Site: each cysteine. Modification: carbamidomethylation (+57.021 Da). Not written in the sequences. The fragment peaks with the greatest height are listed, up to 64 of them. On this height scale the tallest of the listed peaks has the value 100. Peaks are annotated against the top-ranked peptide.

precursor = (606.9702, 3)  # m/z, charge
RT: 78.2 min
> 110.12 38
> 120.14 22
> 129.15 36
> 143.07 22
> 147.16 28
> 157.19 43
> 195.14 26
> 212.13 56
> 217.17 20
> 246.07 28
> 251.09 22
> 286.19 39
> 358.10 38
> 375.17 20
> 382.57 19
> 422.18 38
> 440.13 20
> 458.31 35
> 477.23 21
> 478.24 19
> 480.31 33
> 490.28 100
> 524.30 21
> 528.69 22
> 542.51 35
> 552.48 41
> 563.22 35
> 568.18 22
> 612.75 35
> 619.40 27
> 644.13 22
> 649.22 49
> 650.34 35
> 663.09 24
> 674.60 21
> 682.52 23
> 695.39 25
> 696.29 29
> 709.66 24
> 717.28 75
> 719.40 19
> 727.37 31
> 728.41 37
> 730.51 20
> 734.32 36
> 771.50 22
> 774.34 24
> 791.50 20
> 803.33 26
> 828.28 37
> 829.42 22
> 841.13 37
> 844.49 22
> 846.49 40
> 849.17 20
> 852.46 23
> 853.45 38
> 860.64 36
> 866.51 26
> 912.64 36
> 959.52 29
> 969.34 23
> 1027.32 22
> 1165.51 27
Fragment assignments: 147.16 [y1 +K], 490.28 [y4 +PMD], 717.28 [y6 +LN], 959.52 [y8 +IE], 480.31 [y8^2], 649.22 [b5], 860.64 [b7 +PN], 129.15 [y1-18], 375.17 [y3-18], 728.41 [b6-18]
Call: KYEEVPNIELNPMDK (fairly confident)
Modified residues: none | Chemical formula: C80H127N19O27S | Calculated mass: 1817.8870 Da | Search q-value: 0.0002 | From protein: Cholesterol transporter ABCA5 (ABCA5, Q8WWZ7) | Residues: 57-71 | Observed mass: 1817.889 Da

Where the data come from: In terms of species, the sample is from Homo sapiens. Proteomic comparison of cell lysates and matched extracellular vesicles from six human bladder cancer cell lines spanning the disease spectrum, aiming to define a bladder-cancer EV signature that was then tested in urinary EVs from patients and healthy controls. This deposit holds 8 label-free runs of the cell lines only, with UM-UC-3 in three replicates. The enzyme used for digestion was trypsin. Instrument: Orbitrap Eclipse; fragmentation: HCD. Low-resolution MS/MS; allow 0.5 m/z on fragment masses.